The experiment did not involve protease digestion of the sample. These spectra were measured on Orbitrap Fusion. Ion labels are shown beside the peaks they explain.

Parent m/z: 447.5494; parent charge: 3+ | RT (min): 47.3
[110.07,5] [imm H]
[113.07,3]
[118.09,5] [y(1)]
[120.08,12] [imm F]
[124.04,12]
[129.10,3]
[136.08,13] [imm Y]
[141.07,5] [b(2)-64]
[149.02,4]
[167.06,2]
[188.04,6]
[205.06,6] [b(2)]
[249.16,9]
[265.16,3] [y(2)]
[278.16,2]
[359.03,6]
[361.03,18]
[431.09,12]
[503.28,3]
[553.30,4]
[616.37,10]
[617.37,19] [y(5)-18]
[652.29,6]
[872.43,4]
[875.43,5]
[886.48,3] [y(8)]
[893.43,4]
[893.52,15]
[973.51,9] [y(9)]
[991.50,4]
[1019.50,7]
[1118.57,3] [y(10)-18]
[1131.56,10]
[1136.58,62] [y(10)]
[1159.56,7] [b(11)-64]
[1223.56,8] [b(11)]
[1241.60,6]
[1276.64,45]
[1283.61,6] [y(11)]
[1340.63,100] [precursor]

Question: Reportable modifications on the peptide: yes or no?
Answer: Yes. Present: oxidation on M2.

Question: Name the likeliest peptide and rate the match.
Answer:
1. GM[+15.9949]YSGHGKLEFV (confidence 0.99)

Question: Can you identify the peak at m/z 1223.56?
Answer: The ion b(11) gives the peak at m/z 1223.56; it corresponds to the first 11 residues (GMYSGHGKLEF), charge 1+.

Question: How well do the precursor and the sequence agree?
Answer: The theoretical m/z is 447.5483, which gives an error of +2.5 ppm.

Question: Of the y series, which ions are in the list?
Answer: y1, y2, y8, y9, y10 and y11.

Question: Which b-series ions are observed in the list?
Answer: b2 and b11.